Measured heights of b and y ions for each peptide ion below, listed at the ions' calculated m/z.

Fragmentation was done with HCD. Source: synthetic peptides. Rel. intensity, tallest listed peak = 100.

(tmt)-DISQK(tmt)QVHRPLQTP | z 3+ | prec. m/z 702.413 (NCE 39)
* (116.071, 54) y1
* (217.118, 20) y2
* (345.197, 100) b1
* (458.281, 27) b2
* (515.818, 27) b5++
* (545.313, 18) b3
* (555.314, 8) y5
* (579.848, 75) b6++
* (629.382, 48) b7++
* (673.372, 17) b4
* (697.911, 57) b8++
* (711.415, 20) y6
* (716.933, 9) y10++
* (775.962, 14) b9++
* (780.962, 7) y11++
* (824.478, 13) y12++
* (848.474, 25) y7
* (881.020, 29) y13++
* (945.060, 9) b12++
* (947.542, 12) y8
* (1075.601, 11) y9
* (1158.688, 5) b6
* (1257.757, 4) b7
* (1394.816, 4) b8

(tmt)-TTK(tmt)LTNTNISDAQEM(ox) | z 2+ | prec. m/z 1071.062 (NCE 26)
* (166.053, 5) y1
* (295.096, 13) y2
* (423.154, 14) y3
* (494.192, 12) y4
* (666.898, 5) b8++
* (696.250, 15) y6
* (723.440, 25) b9++
* (766.956, 12) b10++
* (789.523, 6) b3
* (824.470, 89) b11++
* (859.988, 29) b12++
* (902.608, 7) b4
* (923.378, 5) y8
* (924.017, 56) b13++
* (988.539, 100) b14++
* (1117.698, 5) b6
* (1218.746, 4) b7
* (1445.873, 9) b9

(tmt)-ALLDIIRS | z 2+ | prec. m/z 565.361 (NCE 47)
* (262.151, 5) y2
* (301.207, 55) b1
* (375.235, 73) y3
* (414.291, 54) b2
* (488.319, 89) y4
* (527.375, 23) b3
* (603.346, 3) y5
* (642.402, 100) b4
* (716.430, 3) y6
* (755.486, 4) b5
* (829.514, 1) y7

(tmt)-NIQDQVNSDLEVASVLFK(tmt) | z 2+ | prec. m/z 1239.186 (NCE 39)
* (344.213, 72) b1
* (376.276, 64) y1
* (457.297, 39) b2
* (523.344, 57) y2
* (585.356, 35) b3
* (636.428, 64) y3
* (700.383, 100) b4
* (735.497, 13) y4
* (822.529, 29) y5
* (828.441, 60) b5
* (893.566, 32) y6
* (927.510, 39) b6
* (992.634, 18) y7
* (1041.553, 16) b7
* (1121.677, 9) y8
* (1128.585, 4) b8
* (1234.761, 13) y9
* (1243.612, 31) b9
* (1349.788, 6) y10
* (1356.696, 6) b10
* (1436.820, 5) y11
* (1485.738, 14) b11
* (1550.863, 13) y12
* (1584.807, 5) b12
* (1777.990, 5) y14

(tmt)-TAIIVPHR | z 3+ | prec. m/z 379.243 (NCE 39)
* (156.593, 1) y2++
* (175.119, 48) y1
* (205.119, 10) y3++
* (312.178, 15) y2
* (331.218, 17) b1
* (402.255, 91) b2
* (403.256, 13) y7++
* (409.231, 77) y3
* (508.299, 12) y4
* (515.339, 100) b3
* (621.383, 4) y5
* (628.423, 19) b4

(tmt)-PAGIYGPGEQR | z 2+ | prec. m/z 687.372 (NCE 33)
* (175.119, 100) y1
* (303.178, 85) y2
* (398.260, 53) b2
* (455.282, 52) b3
* (489.242, 5) y4
* (568.366, 82) b4
* (586.294, 27) y5
* (643.316, 42) y6
* (731.429, 77) b5
* (788.450, 66) b6
* (806.379, 51) y7
* (919.463, 10) y8
* (942.525, 14) b8
* (976.485, 43) y9
* (1047.522, 18) y10
* (1071.567, 53) b9
* (1199.626, 21) b10